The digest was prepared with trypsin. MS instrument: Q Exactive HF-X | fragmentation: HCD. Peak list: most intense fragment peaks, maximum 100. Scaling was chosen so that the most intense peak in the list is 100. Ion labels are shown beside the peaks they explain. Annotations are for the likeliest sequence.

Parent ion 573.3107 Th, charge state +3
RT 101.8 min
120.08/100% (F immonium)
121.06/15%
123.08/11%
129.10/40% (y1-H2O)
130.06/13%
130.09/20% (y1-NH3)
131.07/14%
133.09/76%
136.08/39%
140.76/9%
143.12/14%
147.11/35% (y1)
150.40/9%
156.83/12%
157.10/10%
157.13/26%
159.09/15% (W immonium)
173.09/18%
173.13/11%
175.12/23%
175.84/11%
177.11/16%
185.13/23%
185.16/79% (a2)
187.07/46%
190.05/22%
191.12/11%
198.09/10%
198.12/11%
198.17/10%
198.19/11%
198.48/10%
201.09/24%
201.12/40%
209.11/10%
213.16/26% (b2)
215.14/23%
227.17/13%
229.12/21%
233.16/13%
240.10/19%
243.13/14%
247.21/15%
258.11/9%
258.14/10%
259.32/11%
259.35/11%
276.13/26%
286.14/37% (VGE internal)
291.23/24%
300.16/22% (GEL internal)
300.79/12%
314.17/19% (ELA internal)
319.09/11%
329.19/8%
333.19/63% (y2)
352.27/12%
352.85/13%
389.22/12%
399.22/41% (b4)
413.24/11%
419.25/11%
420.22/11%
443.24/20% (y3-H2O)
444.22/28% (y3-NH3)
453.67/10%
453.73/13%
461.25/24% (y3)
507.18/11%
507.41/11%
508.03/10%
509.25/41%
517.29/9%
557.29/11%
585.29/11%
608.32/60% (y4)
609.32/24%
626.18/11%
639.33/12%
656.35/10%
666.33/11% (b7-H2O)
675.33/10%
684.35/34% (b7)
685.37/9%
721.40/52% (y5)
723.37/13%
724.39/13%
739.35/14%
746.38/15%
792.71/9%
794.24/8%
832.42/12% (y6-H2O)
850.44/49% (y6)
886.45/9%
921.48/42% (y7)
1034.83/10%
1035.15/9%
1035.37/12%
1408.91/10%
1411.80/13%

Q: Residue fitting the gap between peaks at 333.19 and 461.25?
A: gap=128.06; residue=glutamine (Q); residue mass=128.06

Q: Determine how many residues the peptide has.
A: It contains 15 residues.

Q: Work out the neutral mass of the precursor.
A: Subtract 1.00728 from the m/z and multiply the result by 3: 1716.910 Da.

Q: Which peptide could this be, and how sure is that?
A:
1. LVGEVGELAELFQWK: 99%

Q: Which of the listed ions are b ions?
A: b2, b4 and b7.

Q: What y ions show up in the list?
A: y1, y2, y3, y4, y5, y6 and y7.

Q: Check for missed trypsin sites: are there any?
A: Zero missed sites.

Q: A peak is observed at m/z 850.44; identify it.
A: The peak at m/z 850.44 belongs to y6, i.e. the last 6 residues (ELFQWK), charge 1+.